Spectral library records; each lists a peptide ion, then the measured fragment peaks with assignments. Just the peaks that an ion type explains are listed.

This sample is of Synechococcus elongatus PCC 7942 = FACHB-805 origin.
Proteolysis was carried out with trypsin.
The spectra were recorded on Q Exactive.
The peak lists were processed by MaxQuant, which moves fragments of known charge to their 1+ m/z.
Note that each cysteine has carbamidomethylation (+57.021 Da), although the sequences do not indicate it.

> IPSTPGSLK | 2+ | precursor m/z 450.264
129.10,362 <y1-H2O>
130.09,130 <y1-NH3>
147.11,260 <y1>
183.15,193 <a2>
211.14,137 <b2>
242.11,178 <internal-PGS>
501.30,1000 <y5>
602.35,351 <y6>
689.38,780 <y7>
786.44,344 <y8>
Confidence in the match: 0.99

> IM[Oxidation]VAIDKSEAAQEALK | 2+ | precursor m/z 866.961
129.10,253 <y1-H2O>
130.09,125 <y1-NH3>
147.11,202 <y1>
171.11,63 <internal-VA>
197.13,182 <b2-CH4SO>
260.20,157 <y2>
261.13,1000 <b2>
296.20,121 <b3-CH4SO>
318.15,117 <internal-M[Oxidation]VA>
331.23,202 <y3>
360.20,384 <b3>
367.23,173 <b4-CH4SO>
431.23,274 <b4>
946.48,247 <y9>
1189.60,135 <y11>
1302.69,188 <y12>
Confidence in the match: 0.99